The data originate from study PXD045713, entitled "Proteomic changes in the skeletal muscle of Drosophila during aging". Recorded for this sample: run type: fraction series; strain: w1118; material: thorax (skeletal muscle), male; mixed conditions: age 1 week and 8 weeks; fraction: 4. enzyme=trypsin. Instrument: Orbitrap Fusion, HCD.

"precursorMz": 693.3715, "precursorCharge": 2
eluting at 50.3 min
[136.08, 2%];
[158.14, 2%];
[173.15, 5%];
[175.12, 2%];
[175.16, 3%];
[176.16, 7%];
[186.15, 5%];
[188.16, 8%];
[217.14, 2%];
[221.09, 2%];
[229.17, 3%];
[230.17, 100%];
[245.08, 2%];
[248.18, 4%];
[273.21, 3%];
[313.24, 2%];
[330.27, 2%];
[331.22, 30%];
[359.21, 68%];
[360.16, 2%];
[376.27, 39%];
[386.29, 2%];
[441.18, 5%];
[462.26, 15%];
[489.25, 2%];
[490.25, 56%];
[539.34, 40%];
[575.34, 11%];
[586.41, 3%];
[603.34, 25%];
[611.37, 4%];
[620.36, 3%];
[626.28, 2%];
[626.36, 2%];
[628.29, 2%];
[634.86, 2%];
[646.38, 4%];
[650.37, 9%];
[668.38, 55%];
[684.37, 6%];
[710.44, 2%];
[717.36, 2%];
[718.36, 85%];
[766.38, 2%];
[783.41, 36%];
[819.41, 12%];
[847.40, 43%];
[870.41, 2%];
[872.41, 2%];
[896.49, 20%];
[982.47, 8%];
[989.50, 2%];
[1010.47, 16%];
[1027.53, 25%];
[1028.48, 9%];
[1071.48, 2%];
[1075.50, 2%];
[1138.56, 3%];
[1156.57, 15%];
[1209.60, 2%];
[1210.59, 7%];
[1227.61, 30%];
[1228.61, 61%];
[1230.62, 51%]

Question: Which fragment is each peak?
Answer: 136.08 imm(Y), 230.17 tag ion, 245.08 internal DE, 331.22 a1, 359.21 b1, 360.16 internal MID, 376.27 y1, 462.26 a2, 490.25 b2, 539.34 y2, 575.34 a3, 603.34 b3, 650.37 y3-H2O, 668.38 y3, 684.37 p-H2O²⁺, 718.36 b4, 766.38 y4-NH3, 783.41 y4, 819.41 a5, 847.40 b5, 896.49 y5, 982.47 a6, 1010.47 b6, 1027.53 y6

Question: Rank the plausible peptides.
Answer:
1) [TMT6plex]-EMIDEYK[TMT6plex] (firm, 99%)

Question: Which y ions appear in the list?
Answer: y1, y2, y3, y4, y5 and y6.

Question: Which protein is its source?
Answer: SD23213p (Fim-RD, D0IQI3), residues 58 to 64; the same sequence is also encoded elsewhere (other genes: 2).

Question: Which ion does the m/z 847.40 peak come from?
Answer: The peak at m/z 847.40 is the ion b5, which here means the first 5 residues (EMIDE), charge 1+.